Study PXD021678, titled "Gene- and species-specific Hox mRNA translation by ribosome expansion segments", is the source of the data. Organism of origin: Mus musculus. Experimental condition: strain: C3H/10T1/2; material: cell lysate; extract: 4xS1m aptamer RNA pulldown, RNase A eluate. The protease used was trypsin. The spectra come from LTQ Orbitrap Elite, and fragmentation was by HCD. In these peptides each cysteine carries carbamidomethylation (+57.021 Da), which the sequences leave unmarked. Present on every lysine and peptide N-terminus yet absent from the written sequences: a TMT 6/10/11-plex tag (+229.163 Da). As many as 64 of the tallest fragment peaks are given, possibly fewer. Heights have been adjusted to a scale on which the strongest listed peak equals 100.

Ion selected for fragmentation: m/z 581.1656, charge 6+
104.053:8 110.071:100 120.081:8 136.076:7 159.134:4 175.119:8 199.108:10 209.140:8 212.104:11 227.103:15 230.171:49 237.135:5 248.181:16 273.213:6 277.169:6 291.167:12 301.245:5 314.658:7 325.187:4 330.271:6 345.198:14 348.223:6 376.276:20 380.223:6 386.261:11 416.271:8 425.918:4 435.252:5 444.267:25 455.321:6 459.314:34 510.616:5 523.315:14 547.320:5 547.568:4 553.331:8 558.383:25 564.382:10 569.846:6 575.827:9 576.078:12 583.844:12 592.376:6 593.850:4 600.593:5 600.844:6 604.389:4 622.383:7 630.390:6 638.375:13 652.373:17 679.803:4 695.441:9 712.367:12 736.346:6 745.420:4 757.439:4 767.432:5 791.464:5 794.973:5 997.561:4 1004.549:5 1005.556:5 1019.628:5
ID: DVHMPKHPELADKNVPNLHVM[+15.9949]K 0.99
Precursor error: -0.3 ppm; Neutral mass: 3480.950 Da
Explained peaks:
104.053 8 immonium M
110.071 100 immonium H
120.081 8 n/a
136.076 7 n/a
159.134 4 n/a
175.119 8 n/a
199.108 10 internal PE-CO
209.140 8 internal VH-CO
212.104 11 internal PN
227.103 15 internal PE
230.171 49 whole tag
237.135 5 internal VH
248.181 16 n/a
273.213 6 n/a
277.169 6 n/a
291.167 12 b3(2+)
301.245 5 n/a
314.658 7 n/a
325.187 4 internal PNL
330.271 6 n/a
345.198 14 b1
348.223 6 y4-CH4SO(2+)
376.276 20 y1
380.223 6 y4(2+)
386.261 11 n/a
416.271 8 a2
425.918 4 n/a
435.252 5 b7(3+)
444.267 25 b2
455.321 6 internal PK
459.314 34 y2-CH4SO
510.616 5 b9(3+)
523.315 14 y2
547.320 5 n/a
547.568 4 n/a
553.331 8 a3
558.383 25 y3-CH4SO
564.382 10 n/a
569.846 6 n/a
575.827 9 n/a
576.078 12 n/a
583.844 12 b6(2+)
592.376 6 internal PKH
593.850 4 n/a
600.593 5 n/a
600.844 6 n/a
604.389 4 n/a
622.383 7 y3
630.390 6 n/a
638.375 13 n/a
652.373 17 b7(2+)
679.803 4 n/a
695.441 9 y4-CH4SO
712.367 12 b4
736.346 6 n/a
745.420 4 n/a
757.439 4 n/a
767.432 5 b14(3+)
791.464 5 n/a
794.973 5 n/a
997.561 4 n/a
1004.549 5 n/a
1005.556 5 n/a
1019.628 5 y7-CH4SO